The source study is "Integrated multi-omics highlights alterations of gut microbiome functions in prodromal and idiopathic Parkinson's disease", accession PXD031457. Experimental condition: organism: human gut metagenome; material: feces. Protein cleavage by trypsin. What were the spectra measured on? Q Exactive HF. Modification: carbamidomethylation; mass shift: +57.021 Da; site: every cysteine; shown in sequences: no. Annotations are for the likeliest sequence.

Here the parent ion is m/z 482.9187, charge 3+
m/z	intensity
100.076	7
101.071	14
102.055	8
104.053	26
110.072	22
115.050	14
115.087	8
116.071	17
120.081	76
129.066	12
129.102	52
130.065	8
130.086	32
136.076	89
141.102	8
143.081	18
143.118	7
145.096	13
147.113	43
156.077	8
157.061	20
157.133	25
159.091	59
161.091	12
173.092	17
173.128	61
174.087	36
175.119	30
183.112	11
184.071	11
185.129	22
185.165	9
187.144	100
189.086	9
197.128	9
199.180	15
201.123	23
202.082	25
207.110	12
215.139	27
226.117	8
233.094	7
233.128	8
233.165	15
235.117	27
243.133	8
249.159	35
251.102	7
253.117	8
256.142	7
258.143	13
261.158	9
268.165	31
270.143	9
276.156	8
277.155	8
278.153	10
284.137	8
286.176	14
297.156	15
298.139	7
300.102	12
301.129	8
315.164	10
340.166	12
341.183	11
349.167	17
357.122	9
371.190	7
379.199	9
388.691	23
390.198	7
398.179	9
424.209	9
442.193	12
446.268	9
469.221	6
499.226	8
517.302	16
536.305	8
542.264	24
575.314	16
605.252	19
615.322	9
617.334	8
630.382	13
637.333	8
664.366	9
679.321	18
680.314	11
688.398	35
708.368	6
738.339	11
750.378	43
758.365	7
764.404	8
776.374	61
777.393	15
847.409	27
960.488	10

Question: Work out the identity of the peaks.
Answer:
- 104.053: Imm-M
- 110.072: Imm-H
- 129.102: y1-H2O
- 130.086: y1-NH3
- 136.076: Imm-Y
- 147.113: y1
- 174.087: a2
- 184.071: b2-H2O
- 202.082: b2
- 268.165: IAT-H2O internal
- 278.153: y2
- 286.176: IAT internal
- 297.156: b3-H2O
- 298.139: b3-NH3
- 315.164: b3
- 340.166: y5++
- 379.199: y3
- 388.691: y6++
- 398.179: PHY internal
- 424.209: y7++
- 469.221: APHY internal
- 499.226: PHYT internal
- 542.264: y4
- 679.321: y5
- 758.365: y6-H2O
- 776.374: y6
- 847.409: y7
- 960.488: y8

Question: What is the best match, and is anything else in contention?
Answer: NSIATIAPHYTMK
Estimated confidence: high, 99%

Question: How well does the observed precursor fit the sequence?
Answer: Calculated m/z 482.9185 implies an error of +0.4 ppm.